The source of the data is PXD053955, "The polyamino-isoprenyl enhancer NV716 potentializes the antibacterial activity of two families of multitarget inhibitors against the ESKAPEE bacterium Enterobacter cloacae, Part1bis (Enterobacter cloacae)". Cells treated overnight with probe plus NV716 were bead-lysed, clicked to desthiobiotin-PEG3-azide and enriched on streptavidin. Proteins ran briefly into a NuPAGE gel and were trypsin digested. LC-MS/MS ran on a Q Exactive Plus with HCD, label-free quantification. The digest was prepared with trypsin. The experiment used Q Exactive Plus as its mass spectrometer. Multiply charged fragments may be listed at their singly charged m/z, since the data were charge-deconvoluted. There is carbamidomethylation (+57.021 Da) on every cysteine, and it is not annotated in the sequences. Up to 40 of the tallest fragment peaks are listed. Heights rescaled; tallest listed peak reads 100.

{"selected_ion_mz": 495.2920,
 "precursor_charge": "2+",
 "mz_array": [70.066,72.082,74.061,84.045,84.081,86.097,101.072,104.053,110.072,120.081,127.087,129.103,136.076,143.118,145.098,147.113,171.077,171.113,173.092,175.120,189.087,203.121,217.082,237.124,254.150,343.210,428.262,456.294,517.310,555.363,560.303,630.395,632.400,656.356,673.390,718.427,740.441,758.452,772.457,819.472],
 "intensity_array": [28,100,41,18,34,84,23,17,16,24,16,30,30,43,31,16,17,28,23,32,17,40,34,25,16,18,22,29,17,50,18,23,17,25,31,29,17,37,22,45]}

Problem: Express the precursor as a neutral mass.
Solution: With 1.00728 as the proton mass, (m/z − 1.00728) × 2 = 988.569 Da.

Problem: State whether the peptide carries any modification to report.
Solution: Nope.

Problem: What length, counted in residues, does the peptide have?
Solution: Peptide length = 9 residues.

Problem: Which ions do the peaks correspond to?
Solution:
175.12,y1
343.21,y3
456.29,y4
555.36,y5
718.43,y6
819.47,y7
171.11,b2
254.15,b3-18
143.12,a2
70.07,imm(P)
72.08,imm(V)
74.06,imm(T)
86.10,imm(L/I)
136.08,imm(Y)

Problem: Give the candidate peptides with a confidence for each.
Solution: AVTYVIPAR
Confidence in the match: very strong

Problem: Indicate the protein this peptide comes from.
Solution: ABC transporter permease (HWQ14_20535, A0A7H8UJ10), residues 323 to 331; it is shared, with other genes numbering 1.

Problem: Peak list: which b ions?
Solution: b2.

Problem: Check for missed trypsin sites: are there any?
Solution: Missed cleavages: none.

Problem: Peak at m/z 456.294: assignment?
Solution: The peak at m/z 456.294 is the ion y4, which here means the last 4 residues (IPAR), charge 1+.